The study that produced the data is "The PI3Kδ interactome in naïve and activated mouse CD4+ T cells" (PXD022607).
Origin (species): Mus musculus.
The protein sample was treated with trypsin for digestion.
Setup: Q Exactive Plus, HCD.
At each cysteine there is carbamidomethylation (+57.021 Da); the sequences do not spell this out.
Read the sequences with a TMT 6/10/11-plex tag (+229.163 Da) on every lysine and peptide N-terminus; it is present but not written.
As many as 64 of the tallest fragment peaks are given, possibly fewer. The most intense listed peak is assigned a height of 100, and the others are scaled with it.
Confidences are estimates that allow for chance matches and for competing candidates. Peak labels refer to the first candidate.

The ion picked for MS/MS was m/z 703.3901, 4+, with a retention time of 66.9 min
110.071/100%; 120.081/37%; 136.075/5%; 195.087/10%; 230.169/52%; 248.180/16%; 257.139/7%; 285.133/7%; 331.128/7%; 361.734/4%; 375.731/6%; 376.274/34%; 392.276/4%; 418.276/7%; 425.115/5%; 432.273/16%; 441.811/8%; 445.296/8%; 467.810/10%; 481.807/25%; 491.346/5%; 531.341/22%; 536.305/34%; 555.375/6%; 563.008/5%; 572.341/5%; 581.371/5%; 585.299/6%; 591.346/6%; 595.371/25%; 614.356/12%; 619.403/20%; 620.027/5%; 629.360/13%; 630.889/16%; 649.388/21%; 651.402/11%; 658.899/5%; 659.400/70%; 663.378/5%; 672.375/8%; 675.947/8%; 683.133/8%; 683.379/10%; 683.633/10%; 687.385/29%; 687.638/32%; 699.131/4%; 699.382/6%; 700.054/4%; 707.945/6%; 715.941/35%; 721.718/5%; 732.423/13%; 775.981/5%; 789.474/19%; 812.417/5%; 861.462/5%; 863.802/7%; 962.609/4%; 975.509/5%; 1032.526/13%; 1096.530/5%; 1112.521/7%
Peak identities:
immonium H	110.071
immonium F	120.081
internal HG	195.087
intact tag	230.169
internal FH-CO	257.139
internal FH	285.133
b2++	375.731
y1	376.274
b3++	432.273
b4++	481.807
b5++	531.341
y2	536.305
b11+++	572.341
b12+++	591.346
b6++	595.371
b13+++	629.360
b7++	630.889
y3	649.388
b8++	659.400
b14+++	672.375
precursor-CH4SO++++	687.385
precursor-CH4SO++++ M+1	687.638
precursor-NH3++++	699.131
precursor-NH3++++ M+1	699.382
b9++	715.941
y4-CH4SO	732.423
b10++	789.474
b17+++	812.417
y5-CH4SO	861.462
b4	962.609
y6-CH4SO	975.509
y7-CH4SO	1032.526
y7	1096.530
Best hit: M[+31.9898]KLVVQAGLFHGNEM[+15.9949]LCK
ID confidence: high
Alternative assignments: none found
Elemental formula: C115[13C]12H211N28[15N]3O33S3; Calculated mass: 2809.5261 Da; Precursor error: +1.8 ppm; Intensity explained: 75%; Bond coverage: 16 of 17; Precursor neutral mass: 2809.531 Da; Order not shown by the fragments: M1-K2